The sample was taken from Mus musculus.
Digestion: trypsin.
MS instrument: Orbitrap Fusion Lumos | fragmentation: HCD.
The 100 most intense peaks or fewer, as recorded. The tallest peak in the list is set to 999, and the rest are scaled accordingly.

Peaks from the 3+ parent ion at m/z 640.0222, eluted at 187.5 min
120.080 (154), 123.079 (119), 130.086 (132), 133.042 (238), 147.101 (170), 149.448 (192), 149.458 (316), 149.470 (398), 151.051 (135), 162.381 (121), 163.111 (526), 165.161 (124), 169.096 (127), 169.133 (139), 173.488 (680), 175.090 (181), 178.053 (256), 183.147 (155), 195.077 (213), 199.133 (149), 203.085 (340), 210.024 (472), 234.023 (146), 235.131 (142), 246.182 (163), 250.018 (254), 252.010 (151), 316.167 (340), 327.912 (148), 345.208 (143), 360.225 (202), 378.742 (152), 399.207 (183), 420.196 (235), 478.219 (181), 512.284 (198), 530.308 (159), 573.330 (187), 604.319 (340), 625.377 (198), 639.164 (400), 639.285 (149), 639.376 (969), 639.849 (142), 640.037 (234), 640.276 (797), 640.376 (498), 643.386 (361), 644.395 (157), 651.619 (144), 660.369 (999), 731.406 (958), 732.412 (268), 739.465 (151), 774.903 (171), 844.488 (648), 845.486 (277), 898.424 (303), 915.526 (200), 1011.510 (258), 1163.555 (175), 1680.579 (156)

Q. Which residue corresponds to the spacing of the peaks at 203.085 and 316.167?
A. Observed difference: 113.082. Matching residue: leucine or isoleucine (L/I). Residue mass: 113.084.

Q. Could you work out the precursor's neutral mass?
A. 1917.045 Da. Working: subtract the proton mass 1.00728 from the m/z, then multiply by 3.

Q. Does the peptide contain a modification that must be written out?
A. Yes, list carbamidomethylation on C8.

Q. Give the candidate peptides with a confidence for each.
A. MALLTLLC(cam)SALASNVNVK
Certainty: 99%
Next best: -

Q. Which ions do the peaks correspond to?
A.
y1-NH3: 130.086
imm(C(cam)): 133.042
a2: 175.090
b2: 203.085
y2: 246.182
b3: 316.167
y3: 360.225
y5: 573.330
b6-H2O: 625.377
b6: 643.386
b6+i: 644.395
y6: 660.369
y7: 731.406
y7+i: 732.412
y8: 844.488
y8+i: 845.486
y9: 915.526

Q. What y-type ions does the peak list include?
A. y2, y3, y5, y6, y7, y8 and y9.

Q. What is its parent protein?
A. Telomerase protein component 1 (Tep1, P97499), residues 250 to 267.

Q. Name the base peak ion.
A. The peak at m/z 660.369 belongs to y6, i.e. the last 6 residues (SNVNVK), charge 1+.